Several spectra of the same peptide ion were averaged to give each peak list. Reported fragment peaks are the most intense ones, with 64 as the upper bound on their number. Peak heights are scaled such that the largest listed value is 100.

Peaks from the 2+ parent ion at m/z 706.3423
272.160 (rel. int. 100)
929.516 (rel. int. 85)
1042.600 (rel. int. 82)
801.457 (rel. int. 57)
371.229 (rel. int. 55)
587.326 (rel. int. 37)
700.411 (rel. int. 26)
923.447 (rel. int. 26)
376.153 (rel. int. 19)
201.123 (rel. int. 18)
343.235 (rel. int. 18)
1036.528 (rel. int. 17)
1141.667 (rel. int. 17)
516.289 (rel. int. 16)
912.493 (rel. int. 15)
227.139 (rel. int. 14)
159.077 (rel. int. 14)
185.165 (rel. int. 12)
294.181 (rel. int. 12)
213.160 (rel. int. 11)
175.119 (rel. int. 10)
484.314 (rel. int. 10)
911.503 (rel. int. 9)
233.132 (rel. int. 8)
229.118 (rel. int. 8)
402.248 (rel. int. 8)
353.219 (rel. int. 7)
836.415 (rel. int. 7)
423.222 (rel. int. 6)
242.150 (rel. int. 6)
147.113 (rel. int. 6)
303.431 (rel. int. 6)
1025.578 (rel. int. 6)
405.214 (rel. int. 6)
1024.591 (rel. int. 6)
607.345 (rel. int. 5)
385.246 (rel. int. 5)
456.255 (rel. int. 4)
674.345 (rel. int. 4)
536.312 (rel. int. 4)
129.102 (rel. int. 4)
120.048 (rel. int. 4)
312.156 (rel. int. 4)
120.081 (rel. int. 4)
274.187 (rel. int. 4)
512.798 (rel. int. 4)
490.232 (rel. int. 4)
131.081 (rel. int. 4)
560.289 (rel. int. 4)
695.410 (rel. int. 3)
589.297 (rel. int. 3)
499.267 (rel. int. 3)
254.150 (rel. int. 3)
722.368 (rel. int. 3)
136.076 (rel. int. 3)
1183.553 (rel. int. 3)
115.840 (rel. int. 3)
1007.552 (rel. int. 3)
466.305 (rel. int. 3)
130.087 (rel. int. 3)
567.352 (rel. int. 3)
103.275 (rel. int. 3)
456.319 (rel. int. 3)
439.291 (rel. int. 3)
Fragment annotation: 147.113 y1 +K, 294.181 y2 +F, 423.222 y3 +E, 536.312 y4 +L, 607.345 y5 +A, 722.368 y6 +D, 836.415 y7 +N, 923.447 y8 +S, 1036.528 y9 +L, 229.118 b2 +DL, 376.153 b3 +M[Oxidation], 129.102 y1-H2O, 130.087 y1-NH3, 405.214 y3-H2O, 312.156 b3-CH4SO, 201.123 a2, 674.345 precursor-CH4SO++, 120.081 imm(F)
Best match: DLM[Oxidation]LSNDALEFK, probability 0.99
Monoisotopic mass: 1410.6701 Da | Explained intensity: 18% | Stretches of unproven order: D1-L2

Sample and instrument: Biological source: Escherichia coli. Fragment ions were generated by HCD.